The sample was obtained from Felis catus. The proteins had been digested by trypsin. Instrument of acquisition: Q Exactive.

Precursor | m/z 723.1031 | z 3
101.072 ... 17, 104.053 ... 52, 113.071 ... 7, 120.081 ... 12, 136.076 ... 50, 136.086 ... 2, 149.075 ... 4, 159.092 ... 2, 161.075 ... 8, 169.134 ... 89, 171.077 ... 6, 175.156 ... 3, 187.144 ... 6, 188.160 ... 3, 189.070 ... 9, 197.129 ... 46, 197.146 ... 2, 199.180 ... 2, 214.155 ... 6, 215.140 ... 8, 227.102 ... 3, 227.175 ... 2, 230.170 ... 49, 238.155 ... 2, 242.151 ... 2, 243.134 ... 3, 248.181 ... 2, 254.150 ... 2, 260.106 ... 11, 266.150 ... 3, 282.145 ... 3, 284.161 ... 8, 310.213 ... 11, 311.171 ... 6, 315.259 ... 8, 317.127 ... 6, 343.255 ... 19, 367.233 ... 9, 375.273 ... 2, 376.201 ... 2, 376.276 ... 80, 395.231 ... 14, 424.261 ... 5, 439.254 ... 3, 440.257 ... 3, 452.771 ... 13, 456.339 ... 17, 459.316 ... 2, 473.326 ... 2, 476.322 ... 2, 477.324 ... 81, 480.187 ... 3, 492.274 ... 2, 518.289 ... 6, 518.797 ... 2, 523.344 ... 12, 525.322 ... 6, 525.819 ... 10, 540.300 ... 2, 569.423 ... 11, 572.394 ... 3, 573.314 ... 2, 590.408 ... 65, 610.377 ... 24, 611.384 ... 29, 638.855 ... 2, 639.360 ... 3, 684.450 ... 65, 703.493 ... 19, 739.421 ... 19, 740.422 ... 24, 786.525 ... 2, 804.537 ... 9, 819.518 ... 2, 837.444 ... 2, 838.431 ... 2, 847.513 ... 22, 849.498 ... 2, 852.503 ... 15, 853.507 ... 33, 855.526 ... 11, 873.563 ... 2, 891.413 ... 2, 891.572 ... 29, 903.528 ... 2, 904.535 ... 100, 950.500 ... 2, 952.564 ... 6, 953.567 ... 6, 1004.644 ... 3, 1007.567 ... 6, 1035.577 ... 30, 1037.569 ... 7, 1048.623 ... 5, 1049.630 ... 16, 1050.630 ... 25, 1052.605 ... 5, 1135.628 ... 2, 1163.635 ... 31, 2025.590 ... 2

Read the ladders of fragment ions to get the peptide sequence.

The neutral mass is 2166.287 Da for the 3+ precursor at m/z 723.1031.

y series, reading in from the C-terminus, initial value water plus a proton (19.018):
y1 376.276: +357.258 = K(+229.16)
y2 477.324: +101.048 = T
y3 590.408: +113.084 = L/I
y4 703.493: +113.085 = L/I
y5 804.537: +101.044 = T
y6 891.572: +87.035 = S
MH+ minus the last y ion: 1275.72 = a stretch that the mass alone does not identify

For the b series, read from the N-terminus and start from a proton (1.007):
b1 343.255: +342.248 = L/I with the terminal +229.16
b2 456.339: +113.084 = L/I
b3 569.423: +113.084 = L/I
b4 684.450: +115.027 = D
b5 847.513: +163.063 = Y
b6 904.535: +57.022 = G
b7 1035.577: +131.042 = M
b8 1163.635: +128.058 = Q

Joining the ladders at b 1163.635 and y 891.572: 113.10 = L/I

The match is (+229.16)-IILDYGMQISTLLTK(+229.16) (calculated mass 2166.274 Da). Telling L from I takes more than these masses.

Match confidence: very strong, 99%
Peak labels: 101.07 -> imm. Q | 104.05 -> imm. M | 136.08 -> imm. Y | 161.08 -> internal GM-CO | 187.14 -> internal TL-CO | 189.07 -> internal GM | 197.13 -> internal TL-H2O | 199.18 -> internal IL-CO | 214.16 -> internal QI-CO | 215.14 -> internal TL | 227.18 -> internal IL | 230.17 -> tag ion | 242.15 -> internal QI | 260.11 -> internal MQ | 315.26 -> a(1) | 317.13 -> internal GMQ | 343.26 -> b(1) | 376.28 -> y(1) | 456.34 -> b(2) | 459.32 -> y(2)-H2O | 477.32 -> y(2) | 569.42 -> b(3) | 572.39 -> y(3)-H2O | 590.41 -> y(3) | 684.45 -> b(4) | 703.49 -> y(4) | 786.53 -> y(5)-H2O | 804.54 -> y(5) | 819.52 -> a(5) | 847.51 -> b(5) | 873.56 -> y(6)-H2O | 891.57 -> y(6) | 904.54 -> b(6) | 1035.58 -> b(7) | 1163.64 -> b(8)